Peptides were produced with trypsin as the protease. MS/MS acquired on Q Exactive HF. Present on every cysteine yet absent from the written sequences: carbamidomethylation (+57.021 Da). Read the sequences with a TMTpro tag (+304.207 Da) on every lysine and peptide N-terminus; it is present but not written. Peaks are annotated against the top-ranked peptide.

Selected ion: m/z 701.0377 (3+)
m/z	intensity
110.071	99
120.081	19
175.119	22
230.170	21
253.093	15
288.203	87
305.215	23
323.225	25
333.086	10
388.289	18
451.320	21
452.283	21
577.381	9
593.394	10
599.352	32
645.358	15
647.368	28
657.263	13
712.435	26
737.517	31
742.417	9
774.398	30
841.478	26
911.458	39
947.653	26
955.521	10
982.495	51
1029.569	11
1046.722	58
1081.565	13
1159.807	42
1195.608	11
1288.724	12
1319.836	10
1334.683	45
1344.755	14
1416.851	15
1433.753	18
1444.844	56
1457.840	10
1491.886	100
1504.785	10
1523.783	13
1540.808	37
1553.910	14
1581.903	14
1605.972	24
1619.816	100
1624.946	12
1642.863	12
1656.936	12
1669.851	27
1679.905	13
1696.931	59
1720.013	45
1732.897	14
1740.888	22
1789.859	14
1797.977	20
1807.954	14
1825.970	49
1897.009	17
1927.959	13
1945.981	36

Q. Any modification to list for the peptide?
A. No, none to report.

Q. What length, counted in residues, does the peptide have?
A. Number of residues: 12.

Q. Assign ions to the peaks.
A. 657.263: y_5, 452.283: b_1 +F, 599.352: b_2 +F, 712.435: b_3 +L, 841.478: b_4 +E, 955.521: b_5 +N, 1444.844: b_7 +GK, 1581.903: b_8 +H, 1696.931: b_9 +D, 1825.970: b_10 +E, 1897.009: b_11 +A, 1679.905: b_9-NH3, 1807.954: b_10-H2O, 1416.851: a_7, 1553.910: a_8, 1797.977: a_10, 742.417: internal GKHD, 110.071: immonium H, 120.081: immonium F, 305.215: tag ion

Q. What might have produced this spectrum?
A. FFLENGKHDEAW
Probability: 99%

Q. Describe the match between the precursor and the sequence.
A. Compared with the calculated m/z (701.0381), the error amounts to -0.6 ppm.